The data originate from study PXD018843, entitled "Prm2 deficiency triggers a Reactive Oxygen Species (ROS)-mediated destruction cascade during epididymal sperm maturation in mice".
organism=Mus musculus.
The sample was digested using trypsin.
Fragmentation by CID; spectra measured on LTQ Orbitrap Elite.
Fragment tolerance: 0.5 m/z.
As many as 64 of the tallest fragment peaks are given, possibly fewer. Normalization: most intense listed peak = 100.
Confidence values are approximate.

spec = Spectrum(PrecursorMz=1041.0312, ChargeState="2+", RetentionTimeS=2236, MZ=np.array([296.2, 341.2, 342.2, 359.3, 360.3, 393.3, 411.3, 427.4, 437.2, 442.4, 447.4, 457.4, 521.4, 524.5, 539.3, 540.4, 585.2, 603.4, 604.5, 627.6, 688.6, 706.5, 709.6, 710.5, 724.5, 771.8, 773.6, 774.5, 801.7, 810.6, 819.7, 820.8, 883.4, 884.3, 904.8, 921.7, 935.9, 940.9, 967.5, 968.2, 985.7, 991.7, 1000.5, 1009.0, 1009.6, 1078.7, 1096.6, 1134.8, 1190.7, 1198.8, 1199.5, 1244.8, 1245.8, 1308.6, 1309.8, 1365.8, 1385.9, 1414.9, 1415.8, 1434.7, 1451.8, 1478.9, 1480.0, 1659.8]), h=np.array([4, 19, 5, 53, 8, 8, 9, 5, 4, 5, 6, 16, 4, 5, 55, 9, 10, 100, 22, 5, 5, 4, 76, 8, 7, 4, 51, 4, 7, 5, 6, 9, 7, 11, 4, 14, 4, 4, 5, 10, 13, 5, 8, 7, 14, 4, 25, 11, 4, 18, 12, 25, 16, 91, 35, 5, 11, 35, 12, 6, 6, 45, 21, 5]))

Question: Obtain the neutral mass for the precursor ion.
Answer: Computed: 2080.048 Da. Method: (m/z − 1.00728) × 2.

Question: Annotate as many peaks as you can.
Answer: y3 359.3 | y5 603.4 | y7 773.6 | y9 985.7 | y11 1198.8 | b8 883.4 | b10 1096.6 | b12 1308.6 | b13 1365.8 | b14 1478.9 | b18(2+) 968.2 | y3-H2O 341.2 | y9-H2O 967.5 | b10-H2O 1078.7 | y3 isotope 360.3 | y5 isotope 604.5 | y7 isotope 774.5 | b12 isotope 1309.8 | b14 isotope 1480.0

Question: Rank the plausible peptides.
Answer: SVVLM(ox)SHLGRPDGIPM(ox)PDK (confident, 99%)

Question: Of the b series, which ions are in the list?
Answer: b8, b10, b12, b13, b14 and b18.

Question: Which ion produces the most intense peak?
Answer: The annotation at m/z 603.4 is y5, which stands for the last 5 residues (PMPDK), charge 1+.